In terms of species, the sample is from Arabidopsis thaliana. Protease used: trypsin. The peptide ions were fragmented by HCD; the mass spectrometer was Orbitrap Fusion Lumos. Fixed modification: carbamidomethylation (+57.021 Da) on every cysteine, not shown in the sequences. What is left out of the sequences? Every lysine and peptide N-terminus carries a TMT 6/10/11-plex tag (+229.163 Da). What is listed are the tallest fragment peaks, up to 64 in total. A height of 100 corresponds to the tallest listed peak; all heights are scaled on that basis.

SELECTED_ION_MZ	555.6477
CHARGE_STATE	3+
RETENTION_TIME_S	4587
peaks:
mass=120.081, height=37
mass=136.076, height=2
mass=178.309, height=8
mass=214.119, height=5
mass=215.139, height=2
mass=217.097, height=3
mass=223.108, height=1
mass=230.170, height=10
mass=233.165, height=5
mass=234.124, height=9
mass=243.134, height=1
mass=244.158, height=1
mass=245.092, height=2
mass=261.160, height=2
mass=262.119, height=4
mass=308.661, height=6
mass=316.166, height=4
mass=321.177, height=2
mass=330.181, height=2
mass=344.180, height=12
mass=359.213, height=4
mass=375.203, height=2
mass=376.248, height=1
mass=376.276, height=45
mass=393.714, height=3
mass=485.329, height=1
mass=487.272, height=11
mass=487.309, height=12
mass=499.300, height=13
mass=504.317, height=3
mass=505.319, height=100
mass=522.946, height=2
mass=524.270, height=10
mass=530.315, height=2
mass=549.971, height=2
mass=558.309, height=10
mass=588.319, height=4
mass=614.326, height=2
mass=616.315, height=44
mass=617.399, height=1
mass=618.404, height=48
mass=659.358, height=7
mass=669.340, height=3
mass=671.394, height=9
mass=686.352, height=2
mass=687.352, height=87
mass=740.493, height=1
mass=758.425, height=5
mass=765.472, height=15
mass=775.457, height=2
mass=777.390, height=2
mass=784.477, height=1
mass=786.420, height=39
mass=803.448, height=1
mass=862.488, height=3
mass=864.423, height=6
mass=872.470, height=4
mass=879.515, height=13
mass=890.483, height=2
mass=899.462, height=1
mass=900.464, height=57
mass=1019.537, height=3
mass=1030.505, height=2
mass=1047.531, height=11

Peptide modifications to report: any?
Nope.

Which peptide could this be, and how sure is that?
EQEAVNFLEK 0.99

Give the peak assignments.
| m/z | ion |
|---|---|
| 120.08 | imm F |
| 214.12 | internal VN |
| 215.14 | internal LE-CO |
| 230.17 | intact tag |
| 233.17 | internal FL-CO |
| 234.12 | internal NF-CO |
| 243.13 | internal LE |
| 244.16 | y(2)-H2O^2 |
| 261.16 | internal FL |
| 262.12 | internal NF |
| 359.21 | b(1) |
| 375.20 | internal NFL |
| 376.28 | y(1) |
| 487.27 | b(2) |
| 487.31 | y(2)-H2O |
| 505.32 | y(2) |
| 549.97 | parent-NH3^3 |
| 588.32 | a(3) |
| 616.32 | b(3) |
| 618.40 | y(3) |
| 659.36 | a(4) |
| 669.34 | b(4)-H2O |
| 687.35 | b(4) |
| 758.43 | a(5) |
| 765.47 | y(4) |
| 786.42 | b(5) |
| 862.49 | y(5)-NH3 |
| 872.47 | a(6) |
| 879.52 | y(5) |
| 900.46 | b(6) |
| 1019.54 | a(7) |
| 1030.51 | b(7)-NH3 |
| 1047.53 | b(7) |

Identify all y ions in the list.
y1, y2, y3, y4 and y5.

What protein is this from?
Proteasome subunit alpha type-6-B (PAA2, O81147), residues 172 to 181; the same sequence is also encoded elsewhere (other genes: 3).

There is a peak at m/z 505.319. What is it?
m/z 505.319 is due to y(2), that is, the last 2 residues (EK), charge 1+.

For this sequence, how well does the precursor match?
m/z calculated: 555.6468. Resulting error: +1.6 ppm.